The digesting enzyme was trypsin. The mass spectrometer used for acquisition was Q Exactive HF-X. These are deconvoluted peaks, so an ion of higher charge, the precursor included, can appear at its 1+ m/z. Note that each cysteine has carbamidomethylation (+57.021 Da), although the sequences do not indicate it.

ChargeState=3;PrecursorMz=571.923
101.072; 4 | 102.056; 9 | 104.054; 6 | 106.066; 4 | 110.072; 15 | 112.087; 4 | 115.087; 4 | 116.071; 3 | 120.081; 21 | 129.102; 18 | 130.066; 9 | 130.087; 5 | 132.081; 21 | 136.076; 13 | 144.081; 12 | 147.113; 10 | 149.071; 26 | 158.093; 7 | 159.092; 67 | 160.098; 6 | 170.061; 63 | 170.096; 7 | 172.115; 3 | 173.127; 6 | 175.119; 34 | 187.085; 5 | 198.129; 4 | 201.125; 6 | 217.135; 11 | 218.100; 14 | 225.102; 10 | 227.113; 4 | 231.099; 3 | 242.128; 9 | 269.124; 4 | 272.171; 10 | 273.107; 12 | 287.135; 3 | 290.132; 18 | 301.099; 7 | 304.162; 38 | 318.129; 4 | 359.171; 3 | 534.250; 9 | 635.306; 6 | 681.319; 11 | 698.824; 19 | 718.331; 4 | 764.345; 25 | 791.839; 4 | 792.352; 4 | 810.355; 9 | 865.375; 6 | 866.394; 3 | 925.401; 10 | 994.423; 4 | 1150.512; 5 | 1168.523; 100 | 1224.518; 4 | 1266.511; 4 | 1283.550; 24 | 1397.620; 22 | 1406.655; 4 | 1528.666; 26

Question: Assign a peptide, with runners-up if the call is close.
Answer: WMIDSRDEFTEER (99%)

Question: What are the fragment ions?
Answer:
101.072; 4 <?> | 102.056; 9 <imm(E)> | 104.054; 6 <imm(M)> | 106.066; 4 <?> | 110.072; 15 <?> | 112.087; 4 <imm(R-NH3)> | 115.087; 4 <?> | 116.071; 3 <?> | 120.081; 21 <imm(F)> | 129.102; 18 <?> | 130.066; 9 <?> | 130.087; 5 <?> | 132.081; 21 <?> | 136.076; 13 <?> | 144.081; 12 <?> | 147.113; 10 <?> | 149.071; 26 <?> | 158.093; 7 <y(1)-NH3+> | 159.092; 67 <imm(W)> | 160.098; 6 <?> | 170.061; 63 <?> | 170.096; 7 <?> | 172.115; 3 <?> | 173.127; 6 <?> | 175.119; 34 <y(1)+> | 187.085; 5 <?> | 198.129; 4 <?> | 201.125; 6 <?> | 217.135; 11 <?> | 218.100; 14 <?> | 225.102; 10 <?> | 227.113; 4 <?> | 231.099; 3 <int. TE> | 242.128; 9 <?> | 269.124; 4 <?> | 272.171; 10 <?> | 273.107; 12 <?> | 287.135; 3 <y(2)-NH3+> | 290.132; 18 <a(2)+> | 301.099; 7 <?> | 304.162; 38 <y(2)+> | 318.129; 4 <b(2)+> | 359.171; 3 <?> | 534.250; 9 <y(4)+> | 635.306; 6 <?> | 681.319; 11 <y(5)+> | 698.824; 19 <y(11)++> | 718.331; 4 <?> | 764.345; 25 <y(12)++> | 791.839; 4 <?> | 792.352; 4 <y(6)-H2O+> | 810.355; 9 <y(6)+> | 865.375; 6 <?> | 866.394; 3 <?> | 925.401; 10 <y(7)+> | 994.423; 4 <?> | 1150.512; 5 <y(9)-H2O+> | 1168.523; 100 <y(9)+> | 1224.518; 4 <?> | 1266.511; 4 <y(10)-NH3+> | 1283.550; 24 <y(10)+> | 1397.620; 22 <?> | 1406.655; 4 <?> | 1528.666; 26 <?>

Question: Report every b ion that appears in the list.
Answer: b2.

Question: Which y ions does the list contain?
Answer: y1, y2, y4, y5, y6, y7, y9, y10, y11 and y12.